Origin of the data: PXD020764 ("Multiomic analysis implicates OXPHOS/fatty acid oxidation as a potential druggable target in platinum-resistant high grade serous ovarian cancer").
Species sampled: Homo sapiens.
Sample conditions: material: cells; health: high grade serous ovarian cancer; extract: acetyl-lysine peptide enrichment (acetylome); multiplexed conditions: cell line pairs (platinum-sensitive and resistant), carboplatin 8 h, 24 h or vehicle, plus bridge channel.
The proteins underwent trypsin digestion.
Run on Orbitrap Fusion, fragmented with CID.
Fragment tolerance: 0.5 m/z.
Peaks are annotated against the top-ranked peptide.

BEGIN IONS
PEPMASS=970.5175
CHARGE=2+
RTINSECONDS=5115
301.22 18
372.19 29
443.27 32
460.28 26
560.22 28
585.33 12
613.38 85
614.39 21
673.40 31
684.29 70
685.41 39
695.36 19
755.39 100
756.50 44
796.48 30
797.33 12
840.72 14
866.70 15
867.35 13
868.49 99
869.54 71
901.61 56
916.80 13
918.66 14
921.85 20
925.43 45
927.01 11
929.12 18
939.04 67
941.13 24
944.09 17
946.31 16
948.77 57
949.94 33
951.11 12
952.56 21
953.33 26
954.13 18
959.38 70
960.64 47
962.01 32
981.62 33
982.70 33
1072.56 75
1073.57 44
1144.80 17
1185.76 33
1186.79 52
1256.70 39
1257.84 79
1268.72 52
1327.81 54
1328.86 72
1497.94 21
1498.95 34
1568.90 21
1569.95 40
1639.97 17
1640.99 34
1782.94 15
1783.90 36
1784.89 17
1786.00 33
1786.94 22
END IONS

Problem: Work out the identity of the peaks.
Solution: 695.36 [y5], 796.48 [y6 +T], 959.38 [y7 +Y], 1072.56 [y8 +I], 1185.76 [y9 +L], 1256.70 [y10 +A], 1327.81 [y11 +A], 1497.94 [y12 +K[+42.0106]], 1568.90 [y13 +A], 1639.97 [y14 +A], 301.22 [b1 +[+229.1629]-A], 372.19 [b2 +A], 443.27 [b3 +A], 613.38 [b4 +K[+42.0106]], 684.29 [b5 +A], 755.39 [b6 +A], 868.49 [b7 +L], 981.62 [b8 +I], 1144.80 [b9 +Y], 585.33 [a4], 614.39 [b4 iso1], 685.41 [b5 iso1], 756.50 [b6 iso1], 797.33 [y6 iso1], 869.54 [b7 iso1], 1073.57 [y8 iso1]

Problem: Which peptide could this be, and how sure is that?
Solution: [+229.1629]-AAAK[+42.0106]AALIYTC[+57.0215]TVC[+57.0215]R
Certainty: 99%
Also possible: none

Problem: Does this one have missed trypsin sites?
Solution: Missed sites: 0.

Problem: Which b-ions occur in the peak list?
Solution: b1, b2, b3, b4, b5, b6, b7, b8 and b9.

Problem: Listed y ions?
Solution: y5, y6, y7, y8, y9, y10, y11, y12, y13 and y14.

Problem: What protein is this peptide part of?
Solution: Zinc finger protein 706 (ZNF706, Q9Y5V0), residues 31 to 45.